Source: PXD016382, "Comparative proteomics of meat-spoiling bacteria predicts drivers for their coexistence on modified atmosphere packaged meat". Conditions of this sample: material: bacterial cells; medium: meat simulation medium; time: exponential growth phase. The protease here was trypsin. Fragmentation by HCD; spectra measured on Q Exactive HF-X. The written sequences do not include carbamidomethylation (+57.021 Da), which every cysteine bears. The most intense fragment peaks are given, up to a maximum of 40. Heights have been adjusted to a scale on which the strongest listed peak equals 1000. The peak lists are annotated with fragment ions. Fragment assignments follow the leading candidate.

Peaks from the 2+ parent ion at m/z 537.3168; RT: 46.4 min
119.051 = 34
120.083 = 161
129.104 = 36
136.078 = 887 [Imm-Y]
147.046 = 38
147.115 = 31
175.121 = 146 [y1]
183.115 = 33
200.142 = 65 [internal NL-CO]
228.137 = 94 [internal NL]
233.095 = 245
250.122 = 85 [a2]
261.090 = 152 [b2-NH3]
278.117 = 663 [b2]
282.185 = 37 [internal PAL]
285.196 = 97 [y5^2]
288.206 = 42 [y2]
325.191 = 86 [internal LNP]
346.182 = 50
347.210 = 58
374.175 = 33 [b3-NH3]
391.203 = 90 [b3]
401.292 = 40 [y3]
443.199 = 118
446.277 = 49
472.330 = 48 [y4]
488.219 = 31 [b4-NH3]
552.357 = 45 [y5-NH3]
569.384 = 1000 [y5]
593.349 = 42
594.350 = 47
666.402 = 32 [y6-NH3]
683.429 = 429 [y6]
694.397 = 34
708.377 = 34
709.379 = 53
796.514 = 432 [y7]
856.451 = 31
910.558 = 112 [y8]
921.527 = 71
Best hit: YNLNPALIR
P(correct): 99%
Mods: none | Calculated mass: 1072.6029 Da | Mass error: +15.0 ppm | Explained intensity: 80% | Bonds covered: 8 of 8 | Order not shown by the fragments: none
Probably mixed in: ESFDFVTAR (2+, m/z 536.27): 347.210: y3, 446.277: y4, 593.349: y5, 708.377: y6